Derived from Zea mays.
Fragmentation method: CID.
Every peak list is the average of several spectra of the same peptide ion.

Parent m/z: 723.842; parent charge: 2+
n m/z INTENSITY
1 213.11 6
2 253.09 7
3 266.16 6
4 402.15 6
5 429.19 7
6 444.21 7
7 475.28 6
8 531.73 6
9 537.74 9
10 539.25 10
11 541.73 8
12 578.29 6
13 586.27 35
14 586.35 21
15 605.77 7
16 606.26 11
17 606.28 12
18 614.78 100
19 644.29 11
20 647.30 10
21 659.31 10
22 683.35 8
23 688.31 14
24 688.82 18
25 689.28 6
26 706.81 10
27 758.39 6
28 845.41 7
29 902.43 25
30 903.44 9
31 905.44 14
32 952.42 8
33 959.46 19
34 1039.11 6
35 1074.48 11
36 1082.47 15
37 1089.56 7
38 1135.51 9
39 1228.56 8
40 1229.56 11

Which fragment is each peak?
659.31 -> y5+, 758.39 -> y6+, 845.41 -> y7+, 902.43 -> y8+, 959.46 -> y9+, 1074.48 -> y10+, 537.74 -> y10++, 586.27 -> y11++, 1228.56 -> y12+, 614.78 -> y12++, 688.31 -> y13++, 689.28 -> b8+, 266.16 -> y2-H2O+, 605.77 -> y12-H2O++, 606.28 -> y12-NH3++, 688.82 -> y13++ isotope, 903.44 -> y8+ isotope, 1229.56 -> y12+ isotope

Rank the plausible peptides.
AFGPDGGSVNNFHK
Conf.: 99%